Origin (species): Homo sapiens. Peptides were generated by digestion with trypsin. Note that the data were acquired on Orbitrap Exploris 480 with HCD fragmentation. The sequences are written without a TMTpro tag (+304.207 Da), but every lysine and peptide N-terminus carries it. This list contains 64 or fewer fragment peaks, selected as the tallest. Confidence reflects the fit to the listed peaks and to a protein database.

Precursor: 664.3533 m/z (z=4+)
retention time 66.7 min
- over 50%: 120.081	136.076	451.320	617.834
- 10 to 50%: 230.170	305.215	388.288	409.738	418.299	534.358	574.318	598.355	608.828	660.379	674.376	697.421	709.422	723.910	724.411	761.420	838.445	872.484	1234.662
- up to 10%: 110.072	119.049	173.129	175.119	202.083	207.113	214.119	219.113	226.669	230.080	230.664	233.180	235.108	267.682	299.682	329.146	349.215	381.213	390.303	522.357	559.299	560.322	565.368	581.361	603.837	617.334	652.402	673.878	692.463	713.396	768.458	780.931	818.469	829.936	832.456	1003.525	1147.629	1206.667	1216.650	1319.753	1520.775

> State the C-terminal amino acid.
The residue is lysine (K).

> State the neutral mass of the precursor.
The value is 2653.384 Da, the product of (m/z − 1.00728) and 4.

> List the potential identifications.
RLEDLSESIVNDFAYM(ox)K (very strong, 98%)

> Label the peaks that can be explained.
120.081: F immonium
136.076: Y immonium
617.834: b8^2+
451.320: y1
838.445: b12^2+
674.376: b9^2+
608.828: b8-H2O^2+
574.318: b7^2+
598.355: y2
534.358: y2-CH4SO
697.421: y3-CH4SO
305.215: intact tag
409.738: b4^2+
724.411: b10^2+ isotope
1234.662: b8
723.910: b10^2+
761.420: y3
267.682: y2-CH4SO^2+
329.146: int VND
818.469: b4
768.458: y4-CH4SO
235.108: int AY
381.213: y3^2+
1216.650: b8-H2O
207.113: int AY-CO
349.215: y3-CH4SO^2+
219.113: int FA
299.682: y2^2+
214.119: int VN
829.936: b12-NH3^2+
832.456: y4
780.931: b11^2+
1147.629: b7
1206.667: a8